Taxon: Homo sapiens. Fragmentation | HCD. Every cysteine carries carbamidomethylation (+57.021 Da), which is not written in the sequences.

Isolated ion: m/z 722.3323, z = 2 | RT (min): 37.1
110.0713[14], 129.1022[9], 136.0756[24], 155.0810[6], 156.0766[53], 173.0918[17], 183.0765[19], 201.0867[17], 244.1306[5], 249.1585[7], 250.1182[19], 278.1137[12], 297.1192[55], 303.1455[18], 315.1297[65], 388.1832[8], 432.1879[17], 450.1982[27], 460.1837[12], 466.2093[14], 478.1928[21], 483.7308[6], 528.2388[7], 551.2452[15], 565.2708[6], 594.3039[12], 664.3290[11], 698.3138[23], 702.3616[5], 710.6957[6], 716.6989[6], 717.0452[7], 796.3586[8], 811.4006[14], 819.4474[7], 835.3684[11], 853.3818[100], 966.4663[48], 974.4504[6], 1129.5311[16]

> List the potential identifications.
EANYIGSDKYFH - 99%

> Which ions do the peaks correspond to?
853.3818 y7+ | 315.1297 b3+ | 297.1192 b3-H2O+ | 156.0766 y1+ | 966.4663 y8+ | 450.1982 a4+ | 136.0756 immonium Y | 478.1928 b4+ | 183.0765 b2-H2O+ | 250.1182 int NY-CO | 303.1455 y2+ | 201.0867 b2+ | 173.0918 a2+ | 1129.5311 y9+ | 466.2093 y3+ | 110.0713 immonium H | 594.3039 y4+ | 460.1837 b4-H2O+ | 278.1137 int NY | 835.3684 y7-H2O+ | 796.3586 y6+ | 388.1832 int GSDK | 565.2708 y9++ | 244.1306 int DK

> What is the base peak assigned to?
The signal at m/z 853.3818 corresponds to y7+, namely the last 7 residues (GSDKYFH), charge 1+.

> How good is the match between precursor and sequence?
The theoretical m/z is 722.3306, which gives an error of +2.4 ppm.

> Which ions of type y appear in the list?
y1, y2, y3, y4, y6, y7, y8 and y9.

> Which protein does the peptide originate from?
Serum amyloid A-1 protein (SAA1, P0DJI8), residues 44 to 55; it is shared, with other genes numbering 1.